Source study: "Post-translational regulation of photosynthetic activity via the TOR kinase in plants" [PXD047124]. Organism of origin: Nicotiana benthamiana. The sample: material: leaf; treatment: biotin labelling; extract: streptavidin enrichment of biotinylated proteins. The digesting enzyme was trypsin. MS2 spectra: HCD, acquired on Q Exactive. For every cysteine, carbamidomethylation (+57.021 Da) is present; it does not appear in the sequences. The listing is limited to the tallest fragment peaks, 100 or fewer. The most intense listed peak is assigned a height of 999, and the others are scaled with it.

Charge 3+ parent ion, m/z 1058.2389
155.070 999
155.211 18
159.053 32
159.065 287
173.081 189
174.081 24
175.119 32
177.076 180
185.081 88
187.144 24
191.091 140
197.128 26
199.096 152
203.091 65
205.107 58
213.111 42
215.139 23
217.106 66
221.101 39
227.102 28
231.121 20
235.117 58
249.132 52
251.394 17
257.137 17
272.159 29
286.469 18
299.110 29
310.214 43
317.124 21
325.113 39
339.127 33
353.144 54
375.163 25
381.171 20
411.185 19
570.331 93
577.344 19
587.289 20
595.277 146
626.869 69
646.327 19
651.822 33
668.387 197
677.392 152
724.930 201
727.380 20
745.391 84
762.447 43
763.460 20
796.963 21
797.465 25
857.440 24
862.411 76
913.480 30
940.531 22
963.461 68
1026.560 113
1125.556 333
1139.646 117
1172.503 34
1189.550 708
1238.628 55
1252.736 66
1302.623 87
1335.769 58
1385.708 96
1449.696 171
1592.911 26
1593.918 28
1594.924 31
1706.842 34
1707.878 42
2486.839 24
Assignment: LSLGGAM[Oxidation]VPALIITIGSLFLPETPNSM[Oxidation]IER
Confidence: 90%
Mods: oxidation on M7 and oxidation on M27 | Chemical formula: C142H238N34O43S2 | Mass error: +0.8 ppm | Share of listed intensity explained: 39% | Backbone bonds with an ion: 13 of 29 | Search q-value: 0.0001 | Precursor neutral mass: 3171.695 Da | Order taken from the database: L1-M7, P9-A10, T14-I15, G16-L18, P21-E22, P24-E29
Assignments: 1189.550: y10, 1125.556: y10-CH4SO, 1449.696: y12, 595.277: y10²⁺, 1139.646: b12, 1026.560: b11, 1385.708: y12-CH4SO, 1302.623: y11, 745.391: b8, 862.411: y7, 963.461: y8, 1252.736: b13, 1335.769: b14-H2O, 1238.628: y11-CH4SO, 1706.842: y15, 1172.503: y10-NH3, 651.822: y11²⁺, 175.119: y1, 1594.924: b17-H2O+2i, 913.480: b10, 272.159: int(TIG), 1593.918: b17-H2O+i, 1592.911: b17-H2O, 727.380: b8-H2O, 646.327: b7